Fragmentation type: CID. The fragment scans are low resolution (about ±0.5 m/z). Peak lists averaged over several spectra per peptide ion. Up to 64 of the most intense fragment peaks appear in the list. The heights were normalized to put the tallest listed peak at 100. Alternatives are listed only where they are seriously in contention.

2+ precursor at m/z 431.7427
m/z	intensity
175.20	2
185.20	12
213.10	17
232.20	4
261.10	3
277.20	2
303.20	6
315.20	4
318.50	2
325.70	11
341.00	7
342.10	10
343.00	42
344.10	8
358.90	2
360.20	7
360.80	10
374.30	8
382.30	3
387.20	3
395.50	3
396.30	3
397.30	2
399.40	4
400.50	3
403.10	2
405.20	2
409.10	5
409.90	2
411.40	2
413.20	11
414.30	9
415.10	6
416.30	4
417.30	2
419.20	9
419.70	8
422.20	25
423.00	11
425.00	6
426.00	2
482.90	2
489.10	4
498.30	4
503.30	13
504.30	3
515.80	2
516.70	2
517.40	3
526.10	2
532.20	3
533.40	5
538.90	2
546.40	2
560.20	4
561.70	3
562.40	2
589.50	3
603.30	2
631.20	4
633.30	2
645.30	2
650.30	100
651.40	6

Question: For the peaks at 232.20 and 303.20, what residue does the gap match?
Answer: A residue mass of 71.04, that of alanine (A), matches the observed gap of 71.00.

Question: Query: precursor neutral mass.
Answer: The value is 861.471 Da, the product of (m/z − 1.00728) and 2.

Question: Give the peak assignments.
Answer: {"232.20": "y2 +GR", "303.20": "y3 +A", "503.30": "y5 +EA", "650.30": "y6 +F", "325.70": "y6(2+)", "213.10": "b2 +VL", "360.20": "b3 +F", "560.20": "b5 +EA", "633.30": "y6-NH3", "342.10": "b3-H2O", "185.20": "a2", "504.30": "y5 13C", "651.40": "y6 13C"}

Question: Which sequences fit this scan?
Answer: VLFEAAGR
Est. probability: 99%